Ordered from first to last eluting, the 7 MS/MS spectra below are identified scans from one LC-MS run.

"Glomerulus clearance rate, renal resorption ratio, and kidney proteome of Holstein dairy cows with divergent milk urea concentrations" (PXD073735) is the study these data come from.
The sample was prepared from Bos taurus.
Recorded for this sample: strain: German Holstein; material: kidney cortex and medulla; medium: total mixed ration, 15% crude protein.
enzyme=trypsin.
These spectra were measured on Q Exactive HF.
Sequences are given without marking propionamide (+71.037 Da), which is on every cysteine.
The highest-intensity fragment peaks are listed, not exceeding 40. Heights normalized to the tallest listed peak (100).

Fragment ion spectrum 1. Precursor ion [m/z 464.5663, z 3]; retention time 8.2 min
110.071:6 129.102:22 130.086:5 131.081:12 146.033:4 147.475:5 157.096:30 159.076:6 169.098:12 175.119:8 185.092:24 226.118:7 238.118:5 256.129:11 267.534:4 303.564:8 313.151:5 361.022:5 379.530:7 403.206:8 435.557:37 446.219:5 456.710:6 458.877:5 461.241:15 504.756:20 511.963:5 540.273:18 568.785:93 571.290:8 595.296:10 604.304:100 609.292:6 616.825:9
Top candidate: SPAGASGHRPGAGGGR (0.90)
Molecular formula: C55H90N24O19 | Error: -3.1 ppm
Peak assignments: 110.071 is immonium H, 131.081 is internal AS-28, 157.096 is a2, 159.076 is internal AS, 169.098 is internal PA, 175.119 is y1, 185.092 is b2, 226.118 is internal PAG, 238.118 is b3-18, 256.129 is b3, 313.151 is b4, 403.206 is y14(3+), 435.557 is y15(3+), 461.241 is y10(2+), 504.756 is y11(2+), 540.273 is y12(2+), 568.785 is y13(2+), 571.290 is y7, 595.296 is y14-18(2+), 604.304 is y14(2+), 609.292 is b15(2+)

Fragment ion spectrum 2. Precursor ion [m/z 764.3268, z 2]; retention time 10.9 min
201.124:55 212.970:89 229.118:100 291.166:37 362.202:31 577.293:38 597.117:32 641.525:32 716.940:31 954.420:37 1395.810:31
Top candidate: VESEEM[+15.9949]ETSQAGSK (0.90)
Molecular formula: C59H98N16O29S | Error: -1.0 ppm
Peak assignments: 201.124 is a2, 229.118 is b2, 291.166 is y3, 362.202 is y4, 577.293 is y6, 954.420 is y9

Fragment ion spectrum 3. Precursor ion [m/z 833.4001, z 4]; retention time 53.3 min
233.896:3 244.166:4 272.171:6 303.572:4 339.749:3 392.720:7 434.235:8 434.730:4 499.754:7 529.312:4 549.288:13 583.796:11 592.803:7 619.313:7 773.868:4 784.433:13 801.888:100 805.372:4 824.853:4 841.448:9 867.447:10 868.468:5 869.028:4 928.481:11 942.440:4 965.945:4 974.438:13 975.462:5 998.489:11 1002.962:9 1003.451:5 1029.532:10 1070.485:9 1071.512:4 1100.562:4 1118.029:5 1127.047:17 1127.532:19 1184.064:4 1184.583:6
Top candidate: [+42.0106]-AASKPVEAAMVSAAGPGSGSGM[+15.9949]GGGSATSGPGTGSLPR (0.90)
Molecular formula: C135H224N42O52S2 | Error: +2.9 ppm
Peak assignments: 272.171 is y2, 392.720 is y8(2+), 434.235 is b9(2+), 499.754 is b10(2+), 529.312 is y5, 549.288 is b11(2+), 583.796 is b12-18(2+), 592.803 is b12(2+), 619.313 is b13-18(2+), 784.433 is y8, 841.448 is y9, 867.447 is b9, 928.481 is y10, 942.440 is y23-64(2+), 965.945 is y23-17(2+), 974.438 is y23(2+), 998.489 is b10, 1002.962 is y24(2+), 1029.532 is y11, 1100.562 is y12, 1184.583 is b12

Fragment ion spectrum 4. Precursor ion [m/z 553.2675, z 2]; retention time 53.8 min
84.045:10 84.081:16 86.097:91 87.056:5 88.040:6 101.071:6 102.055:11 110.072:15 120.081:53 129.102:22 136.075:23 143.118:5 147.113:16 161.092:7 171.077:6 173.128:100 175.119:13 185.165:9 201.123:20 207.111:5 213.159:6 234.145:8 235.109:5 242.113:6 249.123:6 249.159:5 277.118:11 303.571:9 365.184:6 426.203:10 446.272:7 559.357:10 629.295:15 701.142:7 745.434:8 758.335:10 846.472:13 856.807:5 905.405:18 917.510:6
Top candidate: SIFETYMSK (0.99)
Molecular formula: C50H76N10O16S | Error: +3.9 ppm
Peak assignments: 84.045 is immonium E-18, 84.081 is immonium K-17, 86.097 is immonium L/I, 102.055 is immonium E, 120.081 is immonium F, 129.102 is y1-18, 136.075 is immonium Y, 147.113 is y1, 173.128 is a2, 201.123 is b2, 234.145 is y2, 249.123 is internal FE-28, 277.118 is internal FE, 365.184 is y3, 629.295 is y5, 758.335 is y6, 905.405 is y7

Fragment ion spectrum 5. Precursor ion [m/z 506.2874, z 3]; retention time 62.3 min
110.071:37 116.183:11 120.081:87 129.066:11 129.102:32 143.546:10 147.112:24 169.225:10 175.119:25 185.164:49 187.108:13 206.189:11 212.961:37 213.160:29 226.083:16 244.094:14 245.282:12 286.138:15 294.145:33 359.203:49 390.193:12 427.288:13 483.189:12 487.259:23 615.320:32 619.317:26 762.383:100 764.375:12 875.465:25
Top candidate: LVITNTLFQQPSR (0.99)
Molecular formula: C68H113N19O20 | Error: -0.4 ppm
Peak assignments: 120.081 is immonium F, 175.119 is y1, 185.164 is a2, 213.160 is b2, 359.203 is y3, 427.288 is b4, 487.259 is y4, 615.320 is y5, 762.383 is y6, 875.465 is y7

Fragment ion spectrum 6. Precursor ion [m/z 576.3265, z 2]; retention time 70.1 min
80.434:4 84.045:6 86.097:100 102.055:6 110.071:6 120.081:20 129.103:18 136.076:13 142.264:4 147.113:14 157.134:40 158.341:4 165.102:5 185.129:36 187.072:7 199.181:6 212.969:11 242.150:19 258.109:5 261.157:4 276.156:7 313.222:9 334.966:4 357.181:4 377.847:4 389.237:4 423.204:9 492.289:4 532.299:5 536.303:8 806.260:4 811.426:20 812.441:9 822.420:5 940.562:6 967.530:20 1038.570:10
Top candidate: LAGVFQFIEK (0.99)
Molecular formula: C56H86N12O14 | Error: -0.2 ppm
Peak assignments: 84.045 is immonium E-18, 86.097 is immonium L/I, 102.055 is immonium E, 120.081 is immonium F, 129.103 is y1-18, 147.113 is y1, 157.134 is a2, 185.129 is b2, 242.150 is b3, 276.156 is y2, 389.237 is y3, 423.204 is internal FQF, 536.303 is y4, 811.426 is y6, 967.530 is y8, 1038.570 is y9

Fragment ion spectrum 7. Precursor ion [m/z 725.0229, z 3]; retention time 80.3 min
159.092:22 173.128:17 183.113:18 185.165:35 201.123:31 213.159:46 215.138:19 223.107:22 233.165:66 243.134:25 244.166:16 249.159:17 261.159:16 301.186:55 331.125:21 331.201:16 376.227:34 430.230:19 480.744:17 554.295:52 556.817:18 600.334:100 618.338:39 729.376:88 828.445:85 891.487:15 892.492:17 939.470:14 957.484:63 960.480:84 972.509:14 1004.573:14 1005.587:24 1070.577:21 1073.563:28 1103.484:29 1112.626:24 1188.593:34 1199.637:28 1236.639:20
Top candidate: VTLSEEWEELEVEGLEGPK (0.99)
Molecular formula: C96H149N21O36 | Error: -0.2 ppm
Peak assignments: 159.092 is immonium W, 173.128 is a2, 183.113 is b2-18, 201.123 is b2, 215.138 is internal TL, 243.134 is internal EL, 244.166 is y2, 301.186 is y3, 430.230 is y4, 600.334 is y6, 729.376 is y7, 828.445 is y8, 939.470 is y9-18, 957.484 is y9, 1070.577 is y10, 1103.484 is b9